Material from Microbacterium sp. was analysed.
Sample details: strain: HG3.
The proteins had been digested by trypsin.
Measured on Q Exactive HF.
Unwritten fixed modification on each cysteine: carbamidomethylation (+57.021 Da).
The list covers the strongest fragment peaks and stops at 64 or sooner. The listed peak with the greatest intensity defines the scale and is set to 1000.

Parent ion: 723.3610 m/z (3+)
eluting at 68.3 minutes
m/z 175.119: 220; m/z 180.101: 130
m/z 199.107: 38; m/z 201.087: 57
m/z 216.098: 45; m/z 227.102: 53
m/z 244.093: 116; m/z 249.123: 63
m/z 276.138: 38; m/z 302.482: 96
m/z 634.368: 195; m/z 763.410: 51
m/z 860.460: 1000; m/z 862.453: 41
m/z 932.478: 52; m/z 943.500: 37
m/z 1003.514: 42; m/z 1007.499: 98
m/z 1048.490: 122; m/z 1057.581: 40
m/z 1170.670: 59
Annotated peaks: y(1) +R at 175.12, y(6) at 634.37, y(7) +E at 763.41, y(8) +P at 860.46, y(9) +M[Oxidation] at 1007.50, b(9) at 1048.49, y(9)-CH4SO at 943.50, a(2) at 249.12, int. PE-CO at 199.11, int. EA at 201.09, int. DQ-CO at 216.10, int. PE at 227.10, int. DQ at 244.09
ID: FEKGETLDQLM[Oxidation]PEAFAAVR (prob. 90%)
Modified residues: oxidation on M11
Mass error: -0.4 ppm
Bonds covered: 6 of 18
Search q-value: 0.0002
Source protein: Protein translocase subunit SecA (secA, A0AAJ5V9M0)
Position in protein: 53-71
Order not shown by the fragments: F1-Q9, A14-V18